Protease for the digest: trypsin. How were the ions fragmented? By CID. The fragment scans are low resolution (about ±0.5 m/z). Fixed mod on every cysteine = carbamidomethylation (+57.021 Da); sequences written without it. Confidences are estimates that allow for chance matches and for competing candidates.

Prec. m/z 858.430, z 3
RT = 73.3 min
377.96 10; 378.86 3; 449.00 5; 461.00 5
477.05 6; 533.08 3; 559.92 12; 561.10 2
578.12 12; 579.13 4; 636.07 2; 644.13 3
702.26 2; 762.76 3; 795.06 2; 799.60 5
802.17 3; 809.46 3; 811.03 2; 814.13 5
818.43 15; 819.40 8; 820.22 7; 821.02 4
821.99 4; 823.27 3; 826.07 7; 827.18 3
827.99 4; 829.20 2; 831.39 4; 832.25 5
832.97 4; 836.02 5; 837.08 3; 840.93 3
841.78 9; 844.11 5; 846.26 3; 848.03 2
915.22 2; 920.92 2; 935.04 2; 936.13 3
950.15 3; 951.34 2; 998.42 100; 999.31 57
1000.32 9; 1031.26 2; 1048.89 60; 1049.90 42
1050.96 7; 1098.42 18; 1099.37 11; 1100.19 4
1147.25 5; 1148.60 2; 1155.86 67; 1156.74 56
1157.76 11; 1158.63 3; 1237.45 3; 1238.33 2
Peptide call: VYDVTPFLDDHPGGDEILLTATGK
Conf.: secure
Modifications: none | Formula: C116H177N27O39 | Theoretical neutral mass: 2572.2697 Da | Bonds covered: 4 of 23 | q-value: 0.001 | Precursor neutral mass: 2572.268 Da
What each peak is: 377.96 b3, 378.86 b3 13C, 578.12 b5, 579.13 b5 13C, 998.42 y19^2, 1048.89 y20^2 or b19^2, 1098.42 y21^2, 1155.86 y22^2, 1237.45 y23^2